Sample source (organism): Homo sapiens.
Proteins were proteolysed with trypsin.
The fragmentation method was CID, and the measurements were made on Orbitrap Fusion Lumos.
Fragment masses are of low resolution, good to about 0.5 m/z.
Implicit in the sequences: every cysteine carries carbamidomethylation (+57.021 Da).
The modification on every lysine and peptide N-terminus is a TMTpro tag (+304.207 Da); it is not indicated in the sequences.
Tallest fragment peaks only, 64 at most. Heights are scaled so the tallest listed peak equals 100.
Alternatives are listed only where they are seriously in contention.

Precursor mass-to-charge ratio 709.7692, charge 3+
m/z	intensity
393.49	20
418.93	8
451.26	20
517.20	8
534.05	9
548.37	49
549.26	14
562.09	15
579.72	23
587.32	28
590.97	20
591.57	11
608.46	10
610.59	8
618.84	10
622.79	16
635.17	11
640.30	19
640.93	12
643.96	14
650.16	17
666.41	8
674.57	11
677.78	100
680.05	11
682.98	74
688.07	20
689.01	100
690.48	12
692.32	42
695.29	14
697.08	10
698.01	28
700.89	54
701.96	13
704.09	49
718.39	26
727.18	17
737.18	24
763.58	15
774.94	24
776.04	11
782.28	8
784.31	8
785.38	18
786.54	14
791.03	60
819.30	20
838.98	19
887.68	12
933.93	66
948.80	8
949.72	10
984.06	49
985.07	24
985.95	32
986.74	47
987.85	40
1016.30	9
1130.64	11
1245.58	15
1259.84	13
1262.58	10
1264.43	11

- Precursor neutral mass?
  Using (m/z − 1.00728) × 3, the mass is 2126.286 Da.

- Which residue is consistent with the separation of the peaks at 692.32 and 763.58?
  A gap of 71.26 fits alanine (A), residue mass 71.04.

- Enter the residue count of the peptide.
  Its length is 10 residues.

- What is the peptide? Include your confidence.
  - KQQELEALQK (high)

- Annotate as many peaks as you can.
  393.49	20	?
418.93	8	?
451.26	20	y1
517.20	8	?
534.05	9	?
548.37	49	?
549.26	14	?
562.09	15	?
579.72	23	?
587.32	28	?
590.97	20	?
591.57	11	?
608.46	10	?
610.59	8	?
618.84	10	?
622.79	16	?
635.17	11	?
640.30	19	?
640.93	12	?
643.96	14	?
650.16	17	?
666.41	8	?
674.57	11	?
677.78	100	?
680.05	11	?
682.98	74	b6^2+
688.07	20	?
689.01	100	?
690.48	12	?
692.32	42	y3
695.29	14	?
697.08	10	?
698.01	28	?
700.89	54	?
701.96	13	?
704.09	49	parent-H2O^3+
718.39	26	b7^2+
727.18	17	?
737.18	24	?
763.58	15	y4
774.94	24	b8^2+
776.04	11	?
782.28	8	?
784.31	8	?
785.38	18	?
786.54	14	?
791.03	60	?
819.30	20	?
838.98	19	b9^2+
887.68	12	?
933.93	66	?
948.80	8	?
949.72	10	?
984.06	49	?
985.07	24	?
985.95	32	?
986.74	47	?
987.85	40	?
1016.30	9	?
1130.64	11	?
1245.58	15	?
1259.84	13	?
1262.58	10	y8
1264.43	11	?

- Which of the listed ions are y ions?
  y1, y3, y4 and y8.

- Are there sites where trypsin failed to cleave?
  Missed cleavage count: 1; located after K1.

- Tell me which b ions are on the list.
  b6, b7, b8 and b9.